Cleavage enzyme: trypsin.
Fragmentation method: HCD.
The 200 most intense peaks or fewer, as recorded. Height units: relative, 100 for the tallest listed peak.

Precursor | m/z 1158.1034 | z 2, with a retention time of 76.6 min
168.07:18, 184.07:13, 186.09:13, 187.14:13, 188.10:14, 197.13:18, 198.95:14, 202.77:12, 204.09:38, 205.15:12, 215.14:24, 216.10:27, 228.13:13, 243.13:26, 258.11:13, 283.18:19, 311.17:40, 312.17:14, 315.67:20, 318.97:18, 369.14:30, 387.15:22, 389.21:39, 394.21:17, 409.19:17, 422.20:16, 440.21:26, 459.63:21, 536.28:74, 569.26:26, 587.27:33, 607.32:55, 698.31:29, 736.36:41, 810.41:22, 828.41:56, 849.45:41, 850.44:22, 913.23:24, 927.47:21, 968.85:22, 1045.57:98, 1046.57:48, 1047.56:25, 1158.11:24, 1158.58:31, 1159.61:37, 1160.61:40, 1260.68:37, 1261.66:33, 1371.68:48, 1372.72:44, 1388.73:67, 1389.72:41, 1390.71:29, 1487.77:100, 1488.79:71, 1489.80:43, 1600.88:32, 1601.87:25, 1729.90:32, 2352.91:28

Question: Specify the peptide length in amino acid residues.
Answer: 22 amino acid residues.

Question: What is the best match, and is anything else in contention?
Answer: GGTLEEQIVQTNPVLEAFGNAK (secure, 99%)

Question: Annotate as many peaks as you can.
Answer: 389.21 y4, 536.28 y5, 607.32 y6, 736.36 y7, 849.45 y8, 1045.57 y10, 1260.68 y12, 1388.73 y13, 1487.77 y14, 1600.88 y15, 216.10 b3, 587.27 b6, 828.41 b8, 927.47 b9, 1371.68 y13-NH3, 311.17 b4-H2O, 440.21 b5-H2O, 569.26 b6-H2O, 698.31 b7-NH3, 810.41 b8-H2O, 188.10 a3, 186.09 internal NA, 187.14 internal TL-CO, 197.13 internal PV, 215.14 internal TL, 228.13 internal VQ, 243.13 internal LE, 258.11 internal EQ, 369.14 internal EEQ-H2O, 387.15 internal EEQ, 1046.57 y10 isotope, 1389.72 y13 isotope